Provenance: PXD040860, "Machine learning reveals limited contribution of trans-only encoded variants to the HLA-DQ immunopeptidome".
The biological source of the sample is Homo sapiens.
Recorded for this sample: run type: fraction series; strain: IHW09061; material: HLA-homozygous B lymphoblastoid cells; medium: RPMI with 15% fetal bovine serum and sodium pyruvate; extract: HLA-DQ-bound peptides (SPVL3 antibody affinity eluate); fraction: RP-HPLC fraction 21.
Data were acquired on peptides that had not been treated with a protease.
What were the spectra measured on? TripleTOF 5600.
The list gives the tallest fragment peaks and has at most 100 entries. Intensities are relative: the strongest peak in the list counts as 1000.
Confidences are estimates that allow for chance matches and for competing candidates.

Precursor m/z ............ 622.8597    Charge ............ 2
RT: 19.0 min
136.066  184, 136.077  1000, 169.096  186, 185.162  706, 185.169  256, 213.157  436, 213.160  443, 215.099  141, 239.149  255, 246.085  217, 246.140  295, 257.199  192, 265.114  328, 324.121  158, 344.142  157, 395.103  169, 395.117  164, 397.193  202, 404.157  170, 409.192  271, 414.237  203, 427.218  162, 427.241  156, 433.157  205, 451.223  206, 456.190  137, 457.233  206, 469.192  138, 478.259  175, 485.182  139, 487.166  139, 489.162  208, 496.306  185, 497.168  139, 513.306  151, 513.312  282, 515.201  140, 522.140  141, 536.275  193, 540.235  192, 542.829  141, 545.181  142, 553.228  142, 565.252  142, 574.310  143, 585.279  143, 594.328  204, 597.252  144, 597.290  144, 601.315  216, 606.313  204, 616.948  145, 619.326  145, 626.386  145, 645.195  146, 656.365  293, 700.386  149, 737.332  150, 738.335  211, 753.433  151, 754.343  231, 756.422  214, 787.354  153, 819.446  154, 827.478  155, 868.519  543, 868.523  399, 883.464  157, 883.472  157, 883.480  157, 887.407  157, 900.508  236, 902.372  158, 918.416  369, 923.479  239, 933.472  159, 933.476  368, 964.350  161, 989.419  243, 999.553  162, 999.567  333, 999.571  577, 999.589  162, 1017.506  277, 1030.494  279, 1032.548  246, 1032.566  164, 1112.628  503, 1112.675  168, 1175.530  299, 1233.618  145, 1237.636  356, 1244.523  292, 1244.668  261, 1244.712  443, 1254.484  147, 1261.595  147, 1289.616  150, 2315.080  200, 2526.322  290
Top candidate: VIVNSLKNMIN - 99%
PTMs: none
Calculated mass: 1243.6958 Da
Share of listed intensity explained: 19%
Bonds covered: 8 of 10
Protein match: Acid ceramidase (ASAH1, Q13510)
Location: 75-85
Precursor neutral mass: 1243.705 Da
Labelled peaks: a_2 at 185.16, b_2 at 213.16, y_2 at 246.14, b_5 at 513.31, y_5 at 619.33, b_6 at 626.39, y_7 at 819.45, b_8 at 868.52, y_8 at 933.48, b_9 at 999.57, y_9 at 1032.55, b_10 at 1112.63, p at 1244.71